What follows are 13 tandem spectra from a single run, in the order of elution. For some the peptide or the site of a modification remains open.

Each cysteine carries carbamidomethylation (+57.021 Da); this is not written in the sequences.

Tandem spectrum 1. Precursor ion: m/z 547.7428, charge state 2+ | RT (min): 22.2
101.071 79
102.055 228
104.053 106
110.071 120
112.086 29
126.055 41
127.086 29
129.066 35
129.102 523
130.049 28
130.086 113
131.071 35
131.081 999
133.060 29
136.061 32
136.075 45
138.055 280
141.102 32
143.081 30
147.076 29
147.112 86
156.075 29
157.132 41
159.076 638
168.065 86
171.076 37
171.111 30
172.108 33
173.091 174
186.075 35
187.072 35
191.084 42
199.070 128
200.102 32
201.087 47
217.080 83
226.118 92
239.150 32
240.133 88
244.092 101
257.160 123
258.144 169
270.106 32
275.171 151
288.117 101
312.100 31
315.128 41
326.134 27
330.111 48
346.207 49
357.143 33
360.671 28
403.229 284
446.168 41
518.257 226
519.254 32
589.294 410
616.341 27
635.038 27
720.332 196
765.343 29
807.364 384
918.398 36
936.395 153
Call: SAESMADGAQK
Probability: 99%
Not ruled out: none found
PTMs: none | Chemical formula: C42H71N13O19S | Explained intensity: 77% | Residues whose order the peaks leave open: S1-A2
Fragment matches: 131.081 a2, 159.076 b2, 129.102 y1-H2O, 589.294 y6, 807.364 y8, 403.229 y4, 102.055 immonium E, 518.257 y5, 720.332 y7, 173.091 int AE-CO, 258.144 y2-NH3, 275.171 y2, 199.070 int ES-H2O, 257.160 y2-H2O, 130.086 y1-NH3, 104.053 immonium M, 244.092 int ADG, 288.117 b3, 147.112 y1, 217.080 int ES, 101.071 immonium Q, 346.207 y3, 201.087 int AE, 315.128 int ADGA, 918.398 y9-H2O, 129.066 int GA, 187.072 int AD, 357.143 b4-H2O, 172.108 int AQ-CO, 270.106 b3-H2O, 200.102 int AQ, 360.671 y7++

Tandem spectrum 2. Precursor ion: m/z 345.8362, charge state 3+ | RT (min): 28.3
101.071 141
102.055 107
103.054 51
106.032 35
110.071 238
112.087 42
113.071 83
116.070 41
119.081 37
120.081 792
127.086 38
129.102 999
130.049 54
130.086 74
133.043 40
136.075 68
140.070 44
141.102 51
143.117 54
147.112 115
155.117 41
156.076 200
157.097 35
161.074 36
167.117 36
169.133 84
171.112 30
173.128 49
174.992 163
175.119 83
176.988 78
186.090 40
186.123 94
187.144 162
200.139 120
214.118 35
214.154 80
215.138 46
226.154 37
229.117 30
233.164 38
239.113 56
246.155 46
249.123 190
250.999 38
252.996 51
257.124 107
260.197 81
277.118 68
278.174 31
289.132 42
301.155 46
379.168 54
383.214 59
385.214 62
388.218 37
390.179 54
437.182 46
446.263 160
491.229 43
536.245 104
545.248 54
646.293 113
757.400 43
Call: LFETCKTH
Probability: 80%
Not ruled out: none found
Fragment matches: 120.081 immonium F, 110.071 immonium H, 156.076 y1, 646.293 y5, 102.055 immonium E, 257.124 y2, 385.214 y3, 239.113 y2-H2O, 379.168 y6-H2O++, 545.248 y4, 390.179 int TCK, 491.229 int TCKT, 133.043 immonium C(cam), 233.164 a2

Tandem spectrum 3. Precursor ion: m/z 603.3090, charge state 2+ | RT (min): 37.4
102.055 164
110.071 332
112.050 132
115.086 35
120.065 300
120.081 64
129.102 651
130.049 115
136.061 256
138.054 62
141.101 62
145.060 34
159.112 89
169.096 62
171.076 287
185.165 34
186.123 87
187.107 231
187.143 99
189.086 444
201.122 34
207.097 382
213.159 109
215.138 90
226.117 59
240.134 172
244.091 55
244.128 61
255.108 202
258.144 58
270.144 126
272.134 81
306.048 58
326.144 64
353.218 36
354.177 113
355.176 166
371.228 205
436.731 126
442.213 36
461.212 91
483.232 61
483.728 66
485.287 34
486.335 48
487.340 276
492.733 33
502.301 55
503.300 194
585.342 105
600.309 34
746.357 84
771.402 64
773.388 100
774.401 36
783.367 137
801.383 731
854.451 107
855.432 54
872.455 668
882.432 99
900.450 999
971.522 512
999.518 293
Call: EGGRTVGSGVVST
Probability: 99%
Not ruled out: none found
PTMs: none | Chemical formula: C48H84N16O20 | Explained intensity: 50% | Residues whose order the peaks leave open: E1-G3, R4-V6, G7-G9
Fragment matches: 900.450 b10, 801.383 b9, 872.455 a10, 971.522 a11, 189.086 y2-H2O, 207.097 y2, 120.065 y1, 999.518 b11, 240.134 int TVG-H2O, 102.055 a1, 783.367 b9-H2O, 773.388 a9, 882.432 b10-H2O, 244.128 int VGS, 483.232 b5-H2O, 226.117 int VGS-H2O, 258.144 int TVG, 244.091 b3, 442.213 b10-NH3++, 600.309 b6

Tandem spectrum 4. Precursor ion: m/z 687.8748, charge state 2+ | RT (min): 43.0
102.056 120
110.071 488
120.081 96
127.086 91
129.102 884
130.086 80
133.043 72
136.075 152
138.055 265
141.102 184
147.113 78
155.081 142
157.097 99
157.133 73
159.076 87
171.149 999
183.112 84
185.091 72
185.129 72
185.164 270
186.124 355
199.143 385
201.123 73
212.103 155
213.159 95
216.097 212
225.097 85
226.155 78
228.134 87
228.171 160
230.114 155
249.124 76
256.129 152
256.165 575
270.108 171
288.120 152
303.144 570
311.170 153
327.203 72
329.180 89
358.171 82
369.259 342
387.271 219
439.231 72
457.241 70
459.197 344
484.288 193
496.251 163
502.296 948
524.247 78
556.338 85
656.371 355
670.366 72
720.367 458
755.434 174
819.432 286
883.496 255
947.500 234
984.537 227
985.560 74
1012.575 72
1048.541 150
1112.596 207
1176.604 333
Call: VVGATGAVGQQM(ox)LK
Probability: 99%
Not ruled out: none found
PTMs: oxidation on M12 | Chemical formula: C58H103N17O19S | Explained intensity: 45% | Residues whose order the peaks leave open: G6-A7, G9-L13
Fragment matches: 171.149 a2, 129.102 y1-H2O, 256.165 b3, 720.367 y6, 199.143 b2, 656.371 y6-CH4SO, 1176.604 y12, 819.432 y7, 883.496 y9-CH4SO, 947.500 y9, 1112.596 y12-CH4SO, 755.434 y7-CH4SO, 228.171 a3, 230.114 int GAT, 212.103 int GAT-H2O, 1048.541 y10, 329.180 int VGAT, 228.134 int VGA, 130.086 y1-NH3, 147.113 y1, 327.203 b4

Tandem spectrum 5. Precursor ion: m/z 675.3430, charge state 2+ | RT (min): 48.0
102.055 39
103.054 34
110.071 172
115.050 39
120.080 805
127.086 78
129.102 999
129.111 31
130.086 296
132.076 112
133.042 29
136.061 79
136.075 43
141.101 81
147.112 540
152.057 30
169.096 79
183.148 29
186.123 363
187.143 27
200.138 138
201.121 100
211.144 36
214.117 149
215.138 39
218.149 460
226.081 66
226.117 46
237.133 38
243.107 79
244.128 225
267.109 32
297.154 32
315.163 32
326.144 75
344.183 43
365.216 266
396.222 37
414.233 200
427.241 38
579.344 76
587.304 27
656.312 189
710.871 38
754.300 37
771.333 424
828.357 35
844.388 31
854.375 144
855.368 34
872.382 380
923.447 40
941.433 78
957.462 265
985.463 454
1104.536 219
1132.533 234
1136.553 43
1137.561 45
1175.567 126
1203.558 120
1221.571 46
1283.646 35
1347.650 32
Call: NVGRGGDDTLFAK
Probability: 99%
Not ruled out: none found
PTMs: none | Chemical formula: C57H92N18O20 | Explained intensity: 75% | Residues whose order the peaks leave open: N1-V2, G3-R4, G5-D7
Fragment matches: 129.102 y1-H2O, 120.080 immonium F, 147.112 y1, 218.149 y2, 985.463 b10, 771.333 b8, 872.382 b9, 186.123 a2, 130.086 y1-NH3, 365.216 y3, 1132.533 b11, 1104.536 a11, 656.312 b7, 214.117 b2, 854.375 b9-H2O, 200.138 y2-H2O, 1175.567 a12, 1203.558 b12, 201.121 y2-NH3, 579.344 y5, 1137.561 y11 isotope, 1136.553 y11, 923.447 y9, 215.138 int TL, 115.050 int GG, 427.241 b4, 754.300 b8-NH3, 129.111 immonium R, 844.388 a9, 187.143 int TL-CO

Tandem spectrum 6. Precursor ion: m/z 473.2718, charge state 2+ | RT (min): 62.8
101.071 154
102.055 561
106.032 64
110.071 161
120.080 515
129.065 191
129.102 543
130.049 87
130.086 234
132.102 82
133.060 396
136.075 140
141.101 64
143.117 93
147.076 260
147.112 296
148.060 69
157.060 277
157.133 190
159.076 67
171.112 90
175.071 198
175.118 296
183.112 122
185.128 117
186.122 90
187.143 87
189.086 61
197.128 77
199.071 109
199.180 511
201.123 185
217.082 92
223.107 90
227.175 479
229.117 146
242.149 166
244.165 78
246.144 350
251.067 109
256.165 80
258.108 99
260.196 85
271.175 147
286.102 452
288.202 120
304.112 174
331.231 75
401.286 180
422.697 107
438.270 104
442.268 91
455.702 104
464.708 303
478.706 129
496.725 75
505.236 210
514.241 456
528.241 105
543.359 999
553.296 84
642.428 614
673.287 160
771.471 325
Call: SSEVAAILR
Probability: 99%
Not ruled out: none found
PTMs: none | Chemical formula: C40H72N12O14 | Explained intensity: 37% | Residues whose order the peaks leave open: none
Fragment matches: 543.359 y5, 642.428 y6, 102.055 immonium E, 286.102 b3-H2O, 771.471 y7, 175.118 y1, 157.060 b2-H2O, 147.076 a2, 175.071 b2, 401.286 y3, 304.112 b3, 242.149 int VAA, 271.175 y2-NH3, 288.202 y2, 256.165 int AAI

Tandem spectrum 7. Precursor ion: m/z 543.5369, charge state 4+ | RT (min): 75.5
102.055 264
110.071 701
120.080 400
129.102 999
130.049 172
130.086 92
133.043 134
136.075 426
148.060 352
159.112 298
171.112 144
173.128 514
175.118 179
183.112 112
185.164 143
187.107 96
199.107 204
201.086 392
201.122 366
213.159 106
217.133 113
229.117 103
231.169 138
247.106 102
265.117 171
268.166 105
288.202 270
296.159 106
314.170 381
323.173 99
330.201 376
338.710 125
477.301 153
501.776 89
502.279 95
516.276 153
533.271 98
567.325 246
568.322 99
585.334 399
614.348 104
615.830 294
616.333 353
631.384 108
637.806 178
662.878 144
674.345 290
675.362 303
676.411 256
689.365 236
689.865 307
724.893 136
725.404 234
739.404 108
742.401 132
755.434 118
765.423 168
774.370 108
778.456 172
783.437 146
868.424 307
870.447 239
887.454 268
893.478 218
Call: EVRLSPTIDEHDFNTKLR with an M+1 precursor
Probability: 99%
Not ruled out: none found
PTMs: none | Chemical formula: C94H152N28O31 | Explained intensity: 28% | Residues whose order the peaks leave open: E1-V2, R3-S5, P6-T7, D9-H11, N14-K16
Fragment matches: 110.071 immonium H, 120.080 immonium F, 585.334 b5, 201.122 a2, 288.202 y2, 102.055 a1, 567.325 b5-H2O, 893.478 y7, 175.118 y1, 637.806 y10++, 778.456 y6, 765.423 b7-H2O, 783.437 b7, 755.434 a7, 631.384 y5, 229.117 b2

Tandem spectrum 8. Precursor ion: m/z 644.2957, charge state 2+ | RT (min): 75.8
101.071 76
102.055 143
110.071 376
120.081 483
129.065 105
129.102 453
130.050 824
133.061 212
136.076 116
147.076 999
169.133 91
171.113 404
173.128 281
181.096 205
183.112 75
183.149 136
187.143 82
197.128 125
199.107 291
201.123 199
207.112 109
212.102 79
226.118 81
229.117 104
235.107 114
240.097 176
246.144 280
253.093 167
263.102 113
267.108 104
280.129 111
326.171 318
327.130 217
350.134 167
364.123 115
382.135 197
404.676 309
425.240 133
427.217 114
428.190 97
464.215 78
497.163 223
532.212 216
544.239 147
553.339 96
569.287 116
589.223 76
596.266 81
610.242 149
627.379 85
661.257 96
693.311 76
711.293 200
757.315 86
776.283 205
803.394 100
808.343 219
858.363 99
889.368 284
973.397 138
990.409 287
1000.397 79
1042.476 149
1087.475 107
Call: LSPTIDEHDFN
Probability: 99%
Not ruled out: none found
PTMs: none | Chemical formula: C56H82N14O21 | Explained intensity: 34% | Residues whose order the peaks leave open: L1-S2, H8-D9
Fragment matches: 120.081 immonium F, 110.071 immonium H, 990.409 y8, 889.368 y7, 173.128 a2, 497.163 int DEHD, 532.212 y4, 133.061 y1, 776.283 y6, 201.123 b2, 382.135 int DEH, 544.239 y9++, 102.055 immonium E, 973.397 y8-NH3, 364.123 int DEH-H2O, 427.217 int PTID, 263.102 y2-NH3, 280.129 y2, 1087.475 y9, 661.257 y5, 183.112 b2-H2O

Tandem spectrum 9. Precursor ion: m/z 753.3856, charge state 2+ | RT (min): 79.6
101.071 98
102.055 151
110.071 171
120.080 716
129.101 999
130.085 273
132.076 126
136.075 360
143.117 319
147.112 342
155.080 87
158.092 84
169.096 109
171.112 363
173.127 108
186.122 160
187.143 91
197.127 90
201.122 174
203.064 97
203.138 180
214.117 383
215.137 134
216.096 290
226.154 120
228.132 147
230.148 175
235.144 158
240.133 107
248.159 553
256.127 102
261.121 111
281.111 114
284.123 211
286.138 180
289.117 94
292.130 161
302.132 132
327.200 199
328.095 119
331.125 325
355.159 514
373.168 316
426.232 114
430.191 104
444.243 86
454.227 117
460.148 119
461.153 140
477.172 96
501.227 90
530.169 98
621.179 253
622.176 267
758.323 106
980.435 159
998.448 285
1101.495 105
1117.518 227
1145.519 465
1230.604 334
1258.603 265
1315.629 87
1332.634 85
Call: VYEDRSFTFITK
Probability: 75%
Not ruled out: none found
Fragment matches: 129.101 y1-H2O, 120.080 immonium F, 248.159 y2, 1145.519 b9, 136.075 immonium Y, 147.112 y1, 1230.604 a10, 998.448 b8, 130.085 y1-NH3, 1258.603 b10, 1117.518 a9, 230.148 y2-H2O, 980.435 b8-H2O, 235.144 a2, 102.055 immonium E

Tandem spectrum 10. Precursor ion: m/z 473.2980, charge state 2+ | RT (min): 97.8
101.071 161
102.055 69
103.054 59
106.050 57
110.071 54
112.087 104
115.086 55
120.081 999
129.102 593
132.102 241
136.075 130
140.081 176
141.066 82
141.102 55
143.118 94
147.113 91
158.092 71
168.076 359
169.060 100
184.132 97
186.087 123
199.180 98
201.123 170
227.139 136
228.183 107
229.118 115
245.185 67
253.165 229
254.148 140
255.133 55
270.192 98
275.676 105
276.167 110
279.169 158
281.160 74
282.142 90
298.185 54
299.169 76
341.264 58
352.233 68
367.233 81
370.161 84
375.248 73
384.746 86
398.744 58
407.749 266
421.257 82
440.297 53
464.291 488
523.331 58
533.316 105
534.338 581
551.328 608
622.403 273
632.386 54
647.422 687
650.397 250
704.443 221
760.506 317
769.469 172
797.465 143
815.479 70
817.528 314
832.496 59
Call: QGIIRVFL
Probability: 99%
Not ruled out: none found
PTMs: none | Chemical formula: C45H76N12O10 | Explained intensity: 61% | Residues whose order the peaks leave open: R5-V6
Fragment matches: 120.081 immonium F, 647.422 y5, 551.328 b5-NH3, 534.338 y4, 464.291 precursor-H2O++, 168.076 b2-H2O, 760.506 y6, 817.528 y7, 407.749 b7++, 650.397 b6-NH3, 132.102 y1, 101.071 a1, 279.169 y2, 797.465 b7-NH3, 186.087 b2, 276.167 b5-NH3++, 275.676 b5-H2O++, 112.087 immonium R-NH3, 169.060 b2-NH3, 270.192 int IR, 282.142 b3-NH3, 299.169 b3, 281.160 b3-H2O, 158.092 a2, 398.744 b7-H2O++, 440.297 int GIIR

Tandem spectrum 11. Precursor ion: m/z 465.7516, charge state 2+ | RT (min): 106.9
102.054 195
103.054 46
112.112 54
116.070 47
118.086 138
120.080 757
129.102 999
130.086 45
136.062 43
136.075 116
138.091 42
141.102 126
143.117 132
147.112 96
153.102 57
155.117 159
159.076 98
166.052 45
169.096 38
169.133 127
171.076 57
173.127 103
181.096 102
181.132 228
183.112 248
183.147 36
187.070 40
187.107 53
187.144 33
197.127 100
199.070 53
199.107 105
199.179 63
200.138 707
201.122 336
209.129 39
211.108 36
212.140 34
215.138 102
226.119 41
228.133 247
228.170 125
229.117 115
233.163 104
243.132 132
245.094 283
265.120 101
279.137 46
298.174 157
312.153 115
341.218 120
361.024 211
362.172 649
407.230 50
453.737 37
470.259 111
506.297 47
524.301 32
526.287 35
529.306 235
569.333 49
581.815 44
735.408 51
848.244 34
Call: NLIEVPM(ox)V
Probability: 99%
Not ruled out: none found
PTMs: oxidation on M7 | Chemical formula: C41H71N9O13S | Explained intensity: 32% | Residues whose order the peaks leave open: N1-L2
Fragment matches: 200.138 a2, 362.172 y3, 201.122 y2-CH4SO, 228.133 b2, 102.054 immonium E, 298.174 y3-CH4SO, 118.086 y1, 341.218 b3, 470.259 b4, 265.120 y2, 569.333 b5, 211.108 b2-NH3, 526.287 y5-CH4SO

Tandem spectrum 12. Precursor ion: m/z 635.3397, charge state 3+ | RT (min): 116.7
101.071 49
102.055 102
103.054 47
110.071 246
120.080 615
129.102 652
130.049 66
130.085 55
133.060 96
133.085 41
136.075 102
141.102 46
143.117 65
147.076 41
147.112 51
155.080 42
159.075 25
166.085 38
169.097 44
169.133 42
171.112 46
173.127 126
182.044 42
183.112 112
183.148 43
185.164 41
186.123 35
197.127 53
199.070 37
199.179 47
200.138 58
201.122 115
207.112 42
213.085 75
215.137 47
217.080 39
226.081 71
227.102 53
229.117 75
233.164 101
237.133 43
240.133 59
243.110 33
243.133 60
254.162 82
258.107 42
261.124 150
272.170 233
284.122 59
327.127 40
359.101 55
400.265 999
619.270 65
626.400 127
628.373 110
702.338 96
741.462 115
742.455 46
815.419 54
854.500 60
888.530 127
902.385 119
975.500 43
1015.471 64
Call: DM(ox)KDLPDALFIIDPRK with an M+1 precursor
Probability: 90%
Not ruled out: none found
PTMs: oxidation on M2 | Chemical formula: C85H139N21O26S | Explained intensity: 46% | Residues whose order the peaks leave open: D1-L5, P6-A8, I12-D13, P14-R15
Fragment matches: 400.265 y3, 129.102 y1-H2O, 120.080 immonium F, 888.530 y7, 902.385 b8, 741.462 y6, 628.373 y5, 619.270 b5, 1015.471 b9, 284.122 int PDA, 130.085 y1-NH3, 147.112 y1, 199.070 b2-CH4SO

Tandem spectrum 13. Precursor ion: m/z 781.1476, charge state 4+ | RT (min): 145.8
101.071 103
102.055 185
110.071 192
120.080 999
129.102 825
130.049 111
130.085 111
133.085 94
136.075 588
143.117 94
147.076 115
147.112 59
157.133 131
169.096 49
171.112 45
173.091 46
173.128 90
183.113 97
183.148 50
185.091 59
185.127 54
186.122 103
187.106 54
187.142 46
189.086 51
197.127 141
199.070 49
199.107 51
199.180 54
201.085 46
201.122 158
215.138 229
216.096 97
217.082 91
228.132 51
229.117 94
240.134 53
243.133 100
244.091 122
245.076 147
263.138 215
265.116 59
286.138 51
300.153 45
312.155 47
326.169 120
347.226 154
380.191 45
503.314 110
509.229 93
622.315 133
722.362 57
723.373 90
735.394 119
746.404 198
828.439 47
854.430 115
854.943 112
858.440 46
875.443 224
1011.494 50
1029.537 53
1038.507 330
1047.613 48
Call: EIHELIKAIDESTIDEFVYENEGVSLK with an M+1 precursor
Probability: 99%
Not ruled out: none found
PTMs: none | Chemical formula: C139H218N32O49 | Explained intensity: 77% | Residues whose order the peaks leave open: E1-I2, K7-I9, D10-D15, E16-V18, N21-E22, G23-V24, S25-L26
Fragment matches: 120.080 immonium F, 129.102 y1-H2O, 136.075 immonium Y, 1038.507 y9, 215.138 a2, 875.443 y8, 263.138 int VY, 746.404 y7, 110.071 immonium H, 102.055 a1, 201.122 int SL, 347.226 y3, 245.076 int DE, 622.315 b5, 157.133 int AI-CO, 244.091 int EN, 735.394 b6, 854.430 b15++, 130.085 y1-NH3, 503.314 y5, 243.133 b2, 183.113 int SL-H2O, 216.096 int EN-CO, 229.117 int ID, 509.229 b4, 217.082 int ES, 173.128 int SL-CO, 147.112 y1, 187.106 int VS, 185.127 int AI, 286.138 int EGV, 189.086 int ST, 169.096 int VS-H2O, 199.070 int ES-H2O, 1047.613 b9, 380.191 b3, 300.153 int AID

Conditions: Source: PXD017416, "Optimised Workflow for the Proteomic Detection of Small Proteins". The sample comes from Bacillus subtilis subsp. subtilis str. 168. Cells sonicated; optional small-protein enrichment on 8.5 nm pore styrene-divinylbenzene resin; TCEP/iodoacetamide; digestion with trypsin, Lys-C or Arg-C (RapiGest in main experiment); C18 tips; nanoLC C18 20 cm; top20 CID on Orbitrap Elite or top10 HCD on Q Exactive. Conditions of this sample: strain: 168 trp+; material: cells (intracellular proteins); extract: Lys-C digest; method: Q Exactive, HCD. The proteins underwent trypsin digestion. MS2 fragmentation method: HCD.